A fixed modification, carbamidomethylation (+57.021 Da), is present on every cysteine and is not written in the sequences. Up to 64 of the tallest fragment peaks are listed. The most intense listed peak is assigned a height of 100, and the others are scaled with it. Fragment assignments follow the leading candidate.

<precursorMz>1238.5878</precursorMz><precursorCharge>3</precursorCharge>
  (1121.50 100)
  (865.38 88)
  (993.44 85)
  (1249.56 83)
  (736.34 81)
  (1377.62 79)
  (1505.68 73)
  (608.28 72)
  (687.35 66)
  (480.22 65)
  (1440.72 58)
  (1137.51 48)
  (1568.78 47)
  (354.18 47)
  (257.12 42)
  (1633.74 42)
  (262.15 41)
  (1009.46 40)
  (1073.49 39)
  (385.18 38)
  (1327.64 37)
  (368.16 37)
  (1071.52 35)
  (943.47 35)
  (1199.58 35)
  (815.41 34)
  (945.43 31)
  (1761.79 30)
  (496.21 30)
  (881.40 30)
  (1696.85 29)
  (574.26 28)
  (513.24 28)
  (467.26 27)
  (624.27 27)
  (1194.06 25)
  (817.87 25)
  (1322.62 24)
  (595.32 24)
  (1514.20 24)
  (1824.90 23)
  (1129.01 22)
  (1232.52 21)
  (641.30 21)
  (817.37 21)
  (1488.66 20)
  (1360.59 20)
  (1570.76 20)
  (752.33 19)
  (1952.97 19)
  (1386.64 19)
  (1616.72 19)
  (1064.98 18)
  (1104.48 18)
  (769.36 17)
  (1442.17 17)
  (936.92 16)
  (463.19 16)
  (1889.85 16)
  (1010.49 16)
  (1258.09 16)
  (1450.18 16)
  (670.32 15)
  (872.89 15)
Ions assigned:
m/z 257.12: int QQ
m/z 262.15: y2
m/z 354.18: int PQQ
m/z 385.18: int QQQ
m/z 463.19: y3-17
m/z 467.26: int PQQI
m/z 480.22: y3
m/z 513.24: int QQQQ
m/z 574.26: b5
m/z 595.32: int PQQIQ
m/z 608.28: y4
m/z 670.32: b6-17
m/z 687.35: b6
m/z 736.34: y5
m/z 815.41: b7
m/z 817.37: y12^2
m/z 817.87: y12^2 iso1
m/z 865.38: y6
m/z 872.89: y13-17^2
m/z 881.40: y13^2
m/z 936.92: y14-17^2
m/z 943.47: b8
m/z 945.43: y14^2
m/z 993.44: y7
m/z 1009.46: y15^2
m/z 1064.98: y16-17^2
m/z 1071.52: b9
m/z 1073.49: y16^2
m/z 1104.48: y8-17
m/z 1121.50: y8
m/z 1129.01: y17-17^2
m/z 1137.51: y17^2
m/z 1194.06: y18^2
m/z 1199.58: b10
m/z 1232.52: y9-17
m/z 1249.56: y9
m/z 1258.09: y19^2
m/z 1327.64: b11
m/z 1360.59: y10-17
m/z 1377.62: y10
m/z 1440.72: b12
m/z 1450.18: y22^2
m/z 1488.66: y11-17
m/z 1505.68: y11
m/z 1514.20: y23^2
m/z 1568.78: b13
m/z 1570.76: y24^2
m/z 1616.72: y12-17
m/z 1633.74: y12
m/z 1696.85: b14
m/z 1761.79: y13
m/z 1824.90: b15
m/z 1889.85: y14
m/z 1952.97: b16
Potential peptides:
* GYPQQIQQQQQLQQQQQQQQQQQEQQW[Dioxidation]SR - 0.90
Modifications: dioxidation on W27; Calculated mass: 3712.7327 Da; Mass error: +2.4 ppm; Intensity explained: 90%; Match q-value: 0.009; Stretches of unproven order: G1-Q5, S28-R29

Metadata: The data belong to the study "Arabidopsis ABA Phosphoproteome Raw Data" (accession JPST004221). The sample was sourced from Arabidopsis thaliana. Sample details: strain: Col-0; genotype: wild type; material: shoot; treatment: abscisic acid (ABA); dose: 50 µM; time: 90 min; extract: phosphopeptide enrichment (HAMMOC). Enzymatic digestion was performed using trypsin. The peptide ions were fragmented by HCD; the mass spectrometer was Q Exactive.